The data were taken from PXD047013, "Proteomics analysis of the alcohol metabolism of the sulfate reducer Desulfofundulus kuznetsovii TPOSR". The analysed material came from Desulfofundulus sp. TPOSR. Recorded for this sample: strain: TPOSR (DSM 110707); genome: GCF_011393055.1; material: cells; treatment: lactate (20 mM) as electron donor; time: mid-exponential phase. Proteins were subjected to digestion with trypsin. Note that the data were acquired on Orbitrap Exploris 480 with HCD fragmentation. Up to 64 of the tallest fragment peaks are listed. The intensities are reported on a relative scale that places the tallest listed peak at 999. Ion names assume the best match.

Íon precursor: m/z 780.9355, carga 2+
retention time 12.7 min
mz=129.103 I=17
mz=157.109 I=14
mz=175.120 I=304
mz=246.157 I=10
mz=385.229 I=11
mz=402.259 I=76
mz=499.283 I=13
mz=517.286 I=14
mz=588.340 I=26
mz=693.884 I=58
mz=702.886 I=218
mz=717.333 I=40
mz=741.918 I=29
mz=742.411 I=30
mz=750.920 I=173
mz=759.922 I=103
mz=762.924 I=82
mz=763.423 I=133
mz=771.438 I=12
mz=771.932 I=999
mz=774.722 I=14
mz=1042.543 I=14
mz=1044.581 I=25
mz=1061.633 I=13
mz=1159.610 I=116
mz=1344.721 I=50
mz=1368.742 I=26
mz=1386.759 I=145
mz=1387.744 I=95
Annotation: 157.109 y1-18 | 175.120 y1 | 385.229 y3-17 | 402.259 y3 | 499.283 b5 | 517.286 y4 | 588.340 y9^2 | 693.884 b12^2 | 742.411 b7-17 | 771.932 precursor-18^2 | 1044.581 b9 | 1159.610 b10 | 1368.742 b12-18 | 1386.759 b12
Proposed sequence: AGKEIIFREDARR 90%
Elemental formula: C67H113N23O20 | Error: +2.1 ppm | Share of listed intensity explained: 65% | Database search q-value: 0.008 | Stretches of unproven order: A1-E4, I6-E9, A11-R12